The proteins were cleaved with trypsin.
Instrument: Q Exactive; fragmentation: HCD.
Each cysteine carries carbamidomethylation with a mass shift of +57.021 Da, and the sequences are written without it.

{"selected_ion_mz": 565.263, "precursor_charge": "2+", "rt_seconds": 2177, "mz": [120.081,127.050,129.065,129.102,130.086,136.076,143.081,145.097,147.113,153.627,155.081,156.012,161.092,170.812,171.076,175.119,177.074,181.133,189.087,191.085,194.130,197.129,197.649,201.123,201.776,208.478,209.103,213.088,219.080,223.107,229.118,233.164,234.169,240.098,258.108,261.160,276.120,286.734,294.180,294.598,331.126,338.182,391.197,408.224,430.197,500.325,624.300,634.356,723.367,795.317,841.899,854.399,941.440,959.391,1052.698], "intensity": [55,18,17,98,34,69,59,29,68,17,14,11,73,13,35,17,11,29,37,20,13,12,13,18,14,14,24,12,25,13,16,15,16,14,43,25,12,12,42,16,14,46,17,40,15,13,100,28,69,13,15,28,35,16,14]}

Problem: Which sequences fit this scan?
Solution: TSSMVSENFK
Assignment confidence: confident

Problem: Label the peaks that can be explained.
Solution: immonium F = 120.08; y1-H2O = 129.10; y1-NH3 = 130.09; y1 = 147.11; a2 = 161.09; b2-H2O = 171.08; b2 = 189.09; SM-CO internal = 191.09; SM internal = 219.08; b3-H2O = 258.11; b3 = 276.12; y2 = 294.18; SEN internal = 331.13; y3-NH3 = 391.20; y3 = 408.22; y5 = 624.30; y6 = 723.37; y7 = 854.40; y8 = 941.44

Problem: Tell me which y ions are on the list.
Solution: y1, y2, y3, y5, y6, y7 and y8.